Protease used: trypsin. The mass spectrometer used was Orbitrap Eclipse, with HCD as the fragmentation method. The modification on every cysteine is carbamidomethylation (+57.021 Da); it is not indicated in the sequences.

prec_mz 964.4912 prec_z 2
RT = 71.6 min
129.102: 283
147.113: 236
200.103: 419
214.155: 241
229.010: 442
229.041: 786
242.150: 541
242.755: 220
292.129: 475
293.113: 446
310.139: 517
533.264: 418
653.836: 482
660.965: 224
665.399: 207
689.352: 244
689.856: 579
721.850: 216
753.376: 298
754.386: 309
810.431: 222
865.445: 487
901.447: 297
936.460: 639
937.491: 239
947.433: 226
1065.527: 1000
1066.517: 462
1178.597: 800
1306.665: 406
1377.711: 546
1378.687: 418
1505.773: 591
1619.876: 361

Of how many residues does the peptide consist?
16 residues.

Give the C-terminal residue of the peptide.
The residue is tyrosine (Y).

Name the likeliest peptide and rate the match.
KVHEEEIAELQAQIQY
Certainty: confident, 99%

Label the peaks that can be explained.
200.103  int(QA)
214.155  int(LQ-CO)
242.150  int(LQ)
292.129  y2-H2O
293.113  y2-NH3
310.139  y2
533.264  b9²⁺
653.836  b11²⁺
689.352  b12²⁺
753.376  b13²⁺
865.445  b7
936.460  b8
1065.527  b9
1178.597  b10
1306.665  b11
1377.711  b12
1505.773  b13